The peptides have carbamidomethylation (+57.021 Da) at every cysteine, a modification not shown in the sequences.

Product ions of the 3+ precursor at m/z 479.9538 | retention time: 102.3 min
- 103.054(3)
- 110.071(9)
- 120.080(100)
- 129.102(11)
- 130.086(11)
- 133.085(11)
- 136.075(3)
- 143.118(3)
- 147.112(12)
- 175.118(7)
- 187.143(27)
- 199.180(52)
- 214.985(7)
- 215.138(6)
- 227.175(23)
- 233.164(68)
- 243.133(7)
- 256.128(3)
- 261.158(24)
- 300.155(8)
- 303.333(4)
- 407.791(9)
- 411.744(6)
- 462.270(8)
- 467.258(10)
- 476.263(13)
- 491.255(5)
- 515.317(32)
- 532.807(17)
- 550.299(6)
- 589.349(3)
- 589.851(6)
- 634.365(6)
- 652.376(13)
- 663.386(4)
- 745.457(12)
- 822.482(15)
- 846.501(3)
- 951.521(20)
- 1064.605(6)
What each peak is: imm(H) 110.071, imm(F) 120.080, y1-H2O 129.102, y1-NH3 130.086, y1 147.112, int(LL-CO) 199.180, int(LE-CO) 215.138, int(LL) 227.175, a2 233.164, int(LE) 243.133, int(PSA) 256.128, b2 261.158, int(LEG) 300.155, y8^2 411.744, b8^2 462.270, y9-H2O^2 467.258, y9^2 476.263, y5 515.317, y10^2 532.807, y11^2 589.349, y6-H2O 634.365, y6 652.376, y8 822.482, y9 951.521, y10 1064.605
Proposed peptides:
1) FLLLEGIHPSALK, 0.99
Modifications: none | Chemical formula: C69H112N16O17 | Theoretical neutral mass: 1436.8391 Da | Error: +0.3 ppm | Explained intensity: 82% | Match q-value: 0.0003

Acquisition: The protease here was trypsin. MS used: Q Exactive HF.